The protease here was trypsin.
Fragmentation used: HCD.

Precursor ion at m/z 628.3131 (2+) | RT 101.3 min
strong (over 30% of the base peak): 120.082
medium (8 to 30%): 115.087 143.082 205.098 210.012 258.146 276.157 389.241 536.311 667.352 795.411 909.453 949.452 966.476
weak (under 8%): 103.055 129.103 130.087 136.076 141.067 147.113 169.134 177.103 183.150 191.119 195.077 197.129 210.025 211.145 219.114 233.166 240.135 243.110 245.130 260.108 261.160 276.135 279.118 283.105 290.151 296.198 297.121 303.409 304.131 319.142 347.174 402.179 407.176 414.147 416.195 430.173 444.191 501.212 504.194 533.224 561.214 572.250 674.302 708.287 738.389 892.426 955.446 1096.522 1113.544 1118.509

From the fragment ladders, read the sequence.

From precursor m/z 628.3131 and charge 2+, the neutral mass comes to 1254.612 Da.

Starting from water plus a proton (19.018), the y series reads from the C-terminus:
y1 147.113: +128.095 = K
y2 276.157: +129.044 = E
y3 389.241: +113.084 = L/I
y4 536.311: +147.070 = F
y5 667.352: +131.041 = M
y6 738.389: +71.037 = A
y7 795.411: +57.022 = G
y8 909.453: +114.042 = N
y9 966.476: +57.023 = G
y10 1113.544: +147.068 = F
Interval from the last y ion to the full peptide (MH+): 142.07 = perhaps A + A

Take a proton (1.007) as the start and read the b series from the N-terminus:
b2 143.082: +142.075 = perhaps A + A
b3 290.151: +147.069 = F
b4 347.174: +57.023 = G

Partial sequence: (142.075 Da)FGNGAMFLEK. Leu and Ile weigh the same, so both are written L.

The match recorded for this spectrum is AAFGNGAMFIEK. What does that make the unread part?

142.075 = AA (calculated 142.074)
The peptide's calculated mass is 1254.607 Da.

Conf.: near certain
Ion assignments:
mz,ion
120.082,imm(F)
966.476,y9
795.411,y7
115.087,a2
536.311,y4
143.082,b2
909.453,y8
667.352,y5
276.157,y2
389.241,y3
258.146,y2-H2O
949.452,y9-NH3
205.098,int(FG)
1113.544,y10
147.113,y1
738.389,y6
191.119,int(AF-CO)
129.103,y1-H2O
177.103,int(FG-CO)
130.087,y1-NH3
319.142,int(FGN)
290.151,b3
892.426,y8-NH3
219.114,int(AF)
407.176,int(GAMF)
243.110,int(NGA)
501.212,b6-NH3
276.135,int(AFG)
233.166,int(FI-CO)
444.191,b5-NH3
261.160,int(FI)
279.118,int(MF)
572.250,b7-NH3
1096.522,y10-NH3
260.108,int(GAM)
347.174,b4